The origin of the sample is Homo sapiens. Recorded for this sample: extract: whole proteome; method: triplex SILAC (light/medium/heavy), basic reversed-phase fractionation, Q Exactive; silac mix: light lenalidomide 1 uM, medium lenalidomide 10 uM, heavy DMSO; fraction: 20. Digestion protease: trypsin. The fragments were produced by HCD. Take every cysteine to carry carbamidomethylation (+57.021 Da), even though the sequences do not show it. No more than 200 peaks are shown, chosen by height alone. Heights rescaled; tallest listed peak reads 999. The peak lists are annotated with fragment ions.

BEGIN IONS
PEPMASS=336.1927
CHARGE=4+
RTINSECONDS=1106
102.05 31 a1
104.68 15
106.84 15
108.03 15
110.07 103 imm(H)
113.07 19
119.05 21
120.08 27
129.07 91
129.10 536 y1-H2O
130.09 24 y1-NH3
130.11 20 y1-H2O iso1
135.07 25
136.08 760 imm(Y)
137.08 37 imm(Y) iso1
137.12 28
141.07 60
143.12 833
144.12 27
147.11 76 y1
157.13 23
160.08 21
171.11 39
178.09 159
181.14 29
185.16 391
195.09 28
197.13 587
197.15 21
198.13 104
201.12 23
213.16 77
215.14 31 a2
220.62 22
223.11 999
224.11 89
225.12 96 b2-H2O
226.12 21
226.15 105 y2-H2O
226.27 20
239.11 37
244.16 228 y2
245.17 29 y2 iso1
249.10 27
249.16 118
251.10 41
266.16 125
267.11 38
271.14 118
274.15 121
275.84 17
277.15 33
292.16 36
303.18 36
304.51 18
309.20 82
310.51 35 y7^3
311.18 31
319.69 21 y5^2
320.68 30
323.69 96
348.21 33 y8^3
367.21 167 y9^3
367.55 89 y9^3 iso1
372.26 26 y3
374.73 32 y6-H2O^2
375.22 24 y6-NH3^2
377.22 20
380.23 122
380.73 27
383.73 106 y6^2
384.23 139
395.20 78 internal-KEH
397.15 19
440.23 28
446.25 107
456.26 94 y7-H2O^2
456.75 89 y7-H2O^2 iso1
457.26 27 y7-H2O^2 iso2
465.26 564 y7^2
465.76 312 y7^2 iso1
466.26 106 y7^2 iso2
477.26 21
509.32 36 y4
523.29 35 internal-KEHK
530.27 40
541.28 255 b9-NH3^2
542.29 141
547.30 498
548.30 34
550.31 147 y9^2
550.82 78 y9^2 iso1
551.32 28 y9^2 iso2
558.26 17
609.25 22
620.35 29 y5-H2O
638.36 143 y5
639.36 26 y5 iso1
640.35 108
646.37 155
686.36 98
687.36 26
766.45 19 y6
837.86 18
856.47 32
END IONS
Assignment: ELGIYKEHKPK (99%)
Modifications: none
Molecular formula: C62H100N16O17
Theoretical neutral mass: 1340.7452 Da
Backbone bonds with an ion: 9 of 10
Neutral mass: 1340.742 Da
Order taken from the database: E1-L2